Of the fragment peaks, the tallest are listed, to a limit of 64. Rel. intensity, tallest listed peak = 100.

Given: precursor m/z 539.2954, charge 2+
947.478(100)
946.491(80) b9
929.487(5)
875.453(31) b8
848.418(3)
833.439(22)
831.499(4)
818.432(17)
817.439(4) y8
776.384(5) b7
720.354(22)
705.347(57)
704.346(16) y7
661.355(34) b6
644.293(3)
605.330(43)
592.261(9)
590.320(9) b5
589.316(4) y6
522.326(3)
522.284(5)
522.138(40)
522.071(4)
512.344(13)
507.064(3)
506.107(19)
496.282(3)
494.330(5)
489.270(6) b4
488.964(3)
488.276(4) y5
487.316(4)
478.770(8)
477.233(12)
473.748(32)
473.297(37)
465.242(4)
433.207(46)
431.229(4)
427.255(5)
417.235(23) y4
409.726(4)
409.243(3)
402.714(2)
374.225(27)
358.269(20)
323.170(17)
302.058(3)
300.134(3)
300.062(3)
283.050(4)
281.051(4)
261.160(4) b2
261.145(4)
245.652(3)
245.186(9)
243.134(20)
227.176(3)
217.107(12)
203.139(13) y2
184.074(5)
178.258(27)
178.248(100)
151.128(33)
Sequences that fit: {"FLLDTADVAL": 0.99}
Formula: C50H80N10O16
Theoretical neutral mass: 1076.5754 Da
Error: +0.8 ppm
Intensity explained: 22%
Protein match: Pleckstrin homology domain-containing family M member 2 (PLEKHM2, Q8IWE5)
Observed mass: 1076.576 Da
Stretches of unproven order: F1-L2

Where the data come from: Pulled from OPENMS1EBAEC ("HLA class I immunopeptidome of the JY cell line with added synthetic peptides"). Sample from Homo sapiens. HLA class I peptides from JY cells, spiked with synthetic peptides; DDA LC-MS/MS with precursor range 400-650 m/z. Recorded for this sample: strain: JY cell line. Enzyme: none (no digestion step). How were the ions fragmented? By CID.